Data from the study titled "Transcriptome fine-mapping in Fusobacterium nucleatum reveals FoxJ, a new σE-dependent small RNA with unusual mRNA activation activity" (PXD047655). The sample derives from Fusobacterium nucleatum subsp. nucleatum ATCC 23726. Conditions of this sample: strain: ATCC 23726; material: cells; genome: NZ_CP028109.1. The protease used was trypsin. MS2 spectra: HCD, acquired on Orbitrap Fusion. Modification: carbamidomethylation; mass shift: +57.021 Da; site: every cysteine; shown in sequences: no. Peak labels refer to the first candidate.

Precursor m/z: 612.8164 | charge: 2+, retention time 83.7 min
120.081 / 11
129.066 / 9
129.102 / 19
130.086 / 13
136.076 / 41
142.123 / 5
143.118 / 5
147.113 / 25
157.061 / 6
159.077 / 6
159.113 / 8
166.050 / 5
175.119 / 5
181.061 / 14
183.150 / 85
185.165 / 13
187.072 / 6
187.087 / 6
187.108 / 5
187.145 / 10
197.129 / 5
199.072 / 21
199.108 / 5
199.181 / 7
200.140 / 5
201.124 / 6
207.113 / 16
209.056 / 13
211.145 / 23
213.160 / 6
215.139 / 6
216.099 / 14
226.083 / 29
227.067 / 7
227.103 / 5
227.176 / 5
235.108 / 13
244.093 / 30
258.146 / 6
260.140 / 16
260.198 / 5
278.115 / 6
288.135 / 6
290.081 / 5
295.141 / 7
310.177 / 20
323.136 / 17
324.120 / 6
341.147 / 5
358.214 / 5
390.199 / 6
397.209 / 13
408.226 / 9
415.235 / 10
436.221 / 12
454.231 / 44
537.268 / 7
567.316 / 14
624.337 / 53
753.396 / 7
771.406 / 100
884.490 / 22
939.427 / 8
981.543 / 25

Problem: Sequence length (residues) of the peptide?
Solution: Number of residues: 11.

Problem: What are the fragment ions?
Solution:
147.113: y1 +K
310.177: y2 +Y
397.209: y3 +S
567.316: y5 +IG
624.337: y6 +G
884.490: y8 +IF
981.543: y9 +P
244.093: b2 +EN
341.147: b3 +P
454.231: b4 +I
771.406: b7 +FGI
129.102: y1-H2O
130.086: y1-NH3
226.083: b2-H2O
227.067: b2-NH3
323.136: b3-H2O
324.120: b3-NH3
436.221: b4-H2O
753.396: b7-H2O
216.099: a2
183.150: int. PI-CO
211.145: int. PI
258.146: int. IGS
358.214: int. PIF
415.235: int. PIFG
120.081: immonium F
136.076: immonium Y

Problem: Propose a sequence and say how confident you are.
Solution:
1) ENPIFGIGSYK, 0.99

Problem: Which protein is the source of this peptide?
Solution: O-antigen polymerase (waaL, D5RBG7), residues 269 to 279.

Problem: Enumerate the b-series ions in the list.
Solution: b2, b3, b4 and b7.

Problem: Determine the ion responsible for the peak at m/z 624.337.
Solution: What appears at m/z 624.337 is y6, namely the last 6 residues (GIGSYK), charge 1+.